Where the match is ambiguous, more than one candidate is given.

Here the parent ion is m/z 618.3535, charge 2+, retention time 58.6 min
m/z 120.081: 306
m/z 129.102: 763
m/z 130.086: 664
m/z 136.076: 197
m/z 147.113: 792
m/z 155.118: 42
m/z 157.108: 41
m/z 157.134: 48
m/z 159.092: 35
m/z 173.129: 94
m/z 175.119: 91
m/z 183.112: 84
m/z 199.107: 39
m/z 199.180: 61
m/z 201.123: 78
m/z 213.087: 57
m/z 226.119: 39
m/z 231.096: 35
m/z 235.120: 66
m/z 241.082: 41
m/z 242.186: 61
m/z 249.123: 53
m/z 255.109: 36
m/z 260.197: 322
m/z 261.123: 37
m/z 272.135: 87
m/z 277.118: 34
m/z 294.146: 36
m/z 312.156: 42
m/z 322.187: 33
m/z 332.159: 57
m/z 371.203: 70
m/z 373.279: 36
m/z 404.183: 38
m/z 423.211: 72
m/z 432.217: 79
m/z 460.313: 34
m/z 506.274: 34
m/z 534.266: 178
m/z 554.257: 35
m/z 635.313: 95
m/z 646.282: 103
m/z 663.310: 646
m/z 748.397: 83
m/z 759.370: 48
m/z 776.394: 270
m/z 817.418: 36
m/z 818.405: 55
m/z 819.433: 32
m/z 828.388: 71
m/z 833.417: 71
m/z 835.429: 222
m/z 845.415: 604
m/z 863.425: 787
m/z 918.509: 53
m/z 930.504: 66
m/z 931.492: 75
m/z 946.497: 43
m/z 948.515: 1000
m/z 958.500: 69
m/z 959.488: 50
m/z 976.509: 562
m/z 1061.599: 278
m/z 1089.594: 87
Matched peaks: 129.102 = y1-H2O | 130.086 = y1-NH3 | 136.076 = imm. Y | 147.113 = y1 | 173.129 = int. LS-CO | 183.112 = int. LS-H2O | 201.123 = int. LS | 242.186 = y2-H2O | 255.109 = b2-NH3 | 260.197 = y2 | 272.135 = b2 | 332.159 = b5 2+ | 371.203 = b3 | 373.279 = y3 | 423.211 = b7-H2O 2+ | 432.217 = b7 2+ | 460.313 = y4 | 506.274 = a4 | 534.266 = b4 | 635.313 = a5 | 646.282 = b5-NH3 | 663.310 = b5 | 748.397 = a6 | 759.370 = b6-NH3 | 776.394 = b6 | 835.429 = a7 | 845.415 = b7-H2O | 863.425 = b7 | 948.515 = a8 | 958.500 = b8-H2O | 959.488 = b8-NH3 | 976.509 = b8 | 1061.599 = a9 | 1089.594 = b9
ID: RDVYELSLIK - 99%
Mods: none
Calculated mass: 1234.6921 Da
Bond coverage: 8 of 9
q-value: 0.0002
Protein: gamma-glutamyl-gamma-aminobutyrate hydrolase (TDE_0444, Q73QJ9)
Precursor neutral mass: 1234.692 Da

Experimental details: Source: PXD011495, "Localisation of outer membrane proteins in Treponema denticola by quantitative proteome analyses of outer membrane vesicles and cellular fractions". The material is from Treponema denticola ATCC 35405. Recorded for this sample: strain: ATCC 35405. Enzyme used for proteolysis: trypsin. Measured on Q Exactive.